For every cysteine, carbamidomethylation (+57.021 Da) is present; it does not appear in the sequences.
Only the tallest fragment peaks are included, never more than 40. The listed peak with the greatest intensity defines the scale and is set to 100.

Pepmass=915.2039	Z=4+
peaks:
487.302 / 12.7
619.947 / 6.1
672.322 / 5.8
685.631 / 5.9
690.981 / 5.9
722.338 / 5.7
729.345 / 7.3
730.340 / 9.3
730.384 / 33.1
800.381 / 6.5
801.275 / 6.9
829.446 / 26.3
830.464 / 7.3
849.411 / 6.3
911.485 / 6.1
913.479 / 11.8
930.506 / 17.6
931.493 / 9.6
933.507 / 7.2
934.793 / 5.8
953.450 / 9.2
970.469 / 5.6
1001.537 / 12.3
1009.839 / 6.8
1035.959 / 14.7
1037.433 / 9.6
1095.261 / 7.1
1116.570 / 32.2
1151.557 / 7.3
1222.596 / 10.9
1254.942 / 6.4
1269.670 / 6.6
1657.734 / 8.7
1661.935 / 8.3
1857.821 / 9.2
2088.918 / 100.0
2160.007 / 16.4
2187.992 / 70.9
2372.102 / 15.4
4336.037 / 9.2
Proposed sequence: M[Oxidation]KPEFESAAEVLHGDAESSGVLAAVDATVNEALAGR
How sure: strong
PTMs: oxidation on M1; Chemical formula: C155H249N43O57S; Calculated monoisotopic mass: 3656.7628 Da; Error: +6.5 ppm; Bonds covered: 11 of 35; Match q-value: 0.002; Source protein: Protein disulfide-isomerase A5 (Pdia5, Q921X9); Protein's organism: Mus musculus; Measured neutral mass: 3656.786 Da; Stretches of unproven order: M1-D15, A16-E17, S18-G20, L22-A23, A24-V25, N30-E31, A32-R36
Fragment annotation:
y5: 487.302
b17+++: 619.947
y7: 730.384
y8: 829.446
y9-NH3: 913.479
y9: 930.506
y10: 1001.537
b20-H2O++: 1035.959
y11: 1116.570
b15: 1657.734
b17: 1857.821
b20: 2088.918
b21: 2187.992
b23: 2372.102

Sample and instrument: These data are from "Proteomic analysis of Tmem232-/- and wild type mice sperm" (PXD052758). Sample species: Mus musculus. Recorded for this sample: material: sperm from caudal epididymis; time: 8 weeks old; multiplexed genotypes: Tmem232 knockout and wild type. The proteins had been digested by trypsin. Measured on timsTOF Pro. Where isotope peaks gave a fragment's charge, it was converted to its singly charged m/z.